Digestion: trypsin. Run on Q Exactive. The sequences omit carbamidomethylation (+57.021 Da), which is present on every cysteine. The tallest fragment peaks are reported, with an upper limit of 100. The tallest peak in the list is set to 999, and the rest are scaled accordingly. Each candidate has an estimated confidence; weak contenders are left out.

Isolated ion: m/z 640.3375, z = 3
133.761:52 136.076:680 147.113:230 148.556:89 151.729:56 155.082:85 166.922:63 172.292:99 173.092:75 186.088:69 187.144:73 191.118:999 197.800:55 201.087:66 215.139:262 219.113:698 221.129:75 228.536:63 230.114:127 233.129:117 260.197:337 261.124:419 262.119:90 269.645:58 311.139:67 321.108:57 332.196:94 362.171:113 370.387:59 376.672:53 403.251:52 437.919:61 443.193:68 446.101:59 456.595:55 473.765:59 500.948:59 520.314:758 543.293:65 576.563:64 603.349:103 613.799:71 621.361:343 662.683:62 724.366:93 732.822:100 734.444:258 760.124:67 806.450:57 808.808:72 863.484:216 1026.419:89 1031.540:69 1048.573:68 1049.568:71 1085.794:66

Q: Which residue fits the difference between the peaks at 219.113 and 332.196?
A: Gap: 113.083 | Match: leucine or isoleucine (L/I) | Residue mass: 113.084

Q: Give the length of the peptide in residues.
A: 16 residues long.

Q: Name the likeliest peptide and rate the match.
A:
1. AFLTQYFNAELTPYIK - near certain, 99%

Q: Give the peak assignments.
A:
m/z 136.076: imm Y
m/z 147.113: y1
m/z 173.092: internal AE-CO
m/z 186.088: internal NA
m/z 187.144: internal LT-CO
m/z 191.118: a2
m/z 201.087: internal AE
m/z 215.139: internal LT
m/z 219.113: b2
m/z 230.114: internal TQ
m/z 233.129: internal PY-CO
m/z 260.197: y2
m/z 261.124: internal PY
m/z 262.119: internal FN
m/z 311.139: internal YF
m/z 332.196: b3
m/z 362.171: internal TPY
m/z 520.314: y4
m/z 543.293: b5-H2O
m/z 603.349: y5-H2O
m/z 621.361: y5
m/z 724.366: b6
m/z 734.444: y6
m/z 863.484: y7
m/z 1031.540: y9-NH3
m/z 1048.573: y9
m/z 1049.568: y9 isotope

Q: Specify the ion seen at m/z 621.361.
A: The ion at m/z 621.361 is y5, corresponding to the last 5 residues (TPYIK), charge 1+.